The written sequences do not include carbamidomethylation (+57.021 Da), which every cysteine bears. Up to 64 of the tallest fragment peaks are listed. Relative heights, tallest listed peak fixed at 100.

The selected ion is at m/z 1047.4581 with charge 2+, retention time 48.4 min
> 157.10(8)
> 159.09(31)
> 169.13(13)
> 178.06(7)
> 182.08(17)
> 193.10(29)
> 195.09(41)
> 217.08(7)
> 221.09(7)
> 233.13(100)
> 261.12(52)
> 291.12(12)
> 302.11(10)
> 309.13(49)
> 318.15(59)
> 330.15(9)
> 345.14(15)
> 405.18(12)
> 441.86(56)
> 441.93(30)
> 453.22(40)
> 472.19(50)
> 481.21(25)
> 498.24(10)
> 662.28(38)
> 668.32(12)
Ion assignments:
182.08 y1 +Y
345.14 y2 +Y
662.28 y5 +PYG
195.09 b2 +GH
309.13 b3 +N
472.19 b4 +Y
668.32 b6 +PV
291.12 b3-H2O
318.15 internal PYG
405.18 internal SPYG
481.21 internal PYGY
498.24 internal PVWD
159.09 immonium W
Top hit: GHNYPVWDTQFSPYGYY - high, 90%
Chemical formula: C101H124N22O28
Explained intensity: 50%
Cleavages seen: 7 of 16
Organism: Homo sapiens
Observed mass: 2092.902 Da

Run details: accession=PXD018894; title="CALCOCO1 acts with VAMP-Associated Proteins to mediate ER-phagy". Organism(s): Homo sapiens. Conditions of this sample: strain: Flp-In T-REx HEK293; material: cell lysate; genotype: stable expression of EGFP-CALCOCO1; treatment: bait: EGFP-CALCOCO1; extract: GFP immunoprecipitate. The protease here was trypsin. Acquisition: HCD on Q Exactive.